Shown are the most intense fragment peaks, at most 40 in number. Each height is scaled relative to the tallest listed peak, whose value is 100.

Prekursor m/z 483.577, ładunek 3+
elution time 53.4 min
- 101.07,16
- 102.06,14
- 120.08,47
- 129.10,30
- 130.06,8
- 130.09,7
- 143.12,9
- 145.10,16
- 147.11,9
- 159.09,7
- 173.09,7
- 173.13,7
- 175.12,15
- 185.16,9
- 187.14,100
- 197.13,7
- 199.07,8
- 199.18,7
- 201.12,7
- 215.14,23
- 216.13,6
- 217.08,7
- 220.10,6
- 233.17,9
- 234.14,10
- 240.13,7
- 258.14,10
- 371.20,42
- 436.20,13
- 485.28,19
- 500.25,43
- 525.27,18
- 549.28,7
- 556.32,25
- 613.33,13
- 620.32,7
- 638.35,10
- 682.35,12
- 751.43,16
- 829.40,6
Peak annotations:
ion	m/z
y1 +R	175.12
y3 +NM[+15.9949]	436.20
y4 +L	549.28
y5 +A	620.32
b3 +RVD	371.20
b4 +E	500.25
b5 +L	613.33
b7 +SE	829.40
y5-CH4SO	556.32
b2-NH3^2	120.08
b6-H2O	682.35
imm. E	102.06
Peptide matches:
* RVDELSEALNM[+15.9949]R	99%
Mods: oxidation on M11; Chemical formula: C58H101N19O22S; Share of listed intensity explained: 38%; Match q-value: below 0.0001; Residues whose order the peaks leave open: R1-D3, S6-E7, N10-M11

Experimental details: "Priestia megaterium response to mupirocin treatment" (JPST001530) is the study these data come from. The sample analysed here came from Priestia megaterium NBRC 15308 = ATCC 14581. Experimental condition: strain: NBRC 15308 (ATCC 14581). The protease used was trypsin. Spectra were acquired on Q Exactive.